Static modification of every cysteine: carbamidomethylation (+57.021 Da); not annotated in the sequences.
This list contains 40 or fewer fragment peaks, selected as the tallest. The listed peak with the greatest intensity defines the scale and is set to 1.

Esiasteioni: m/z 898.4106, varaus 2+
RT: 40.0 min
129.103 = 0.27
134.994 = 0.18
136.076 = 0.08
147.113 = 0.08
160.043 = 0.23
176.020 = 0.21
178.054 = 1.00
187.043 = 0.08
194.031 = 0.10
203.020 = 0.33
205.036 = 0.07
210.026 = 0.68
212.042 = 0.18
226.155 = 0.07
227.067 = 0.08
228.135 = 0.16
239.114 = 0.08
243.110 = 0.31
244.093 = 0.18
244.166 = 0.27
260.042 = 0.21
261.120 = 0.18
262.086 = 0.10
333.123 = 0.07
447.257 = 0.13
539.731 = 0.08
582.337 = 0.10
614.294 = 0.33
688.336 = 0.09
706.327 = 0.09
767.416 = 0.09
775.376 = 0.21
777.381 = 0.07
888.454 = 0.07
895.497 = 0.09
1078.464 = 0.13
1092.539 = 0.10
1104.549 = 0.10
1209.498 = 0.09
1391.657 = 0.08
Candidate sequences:
#1 MSMKEVDEQMLNVQN, probability 85%
#2 another sequence or form, probability 15%
Mods: none; Formula: C72H122N20O27S3; Cleavages seen: 4 of 14
Fragment assignments:
243.110: y2-H2O
244.093: y2-NH3
261.120: y2
539.731: b9²⁺
706.327: b6
1078.464: b9
1209.498: b10

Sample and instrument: Sample source (organism): Homo sapiens. The sample: material: conditioned medium; extract: GFP-trap immunoprecipitation after DTBP cross-linking. Protease used: trypsin. Fragment spectra were generated by HCD and measured on Q Exactive HF.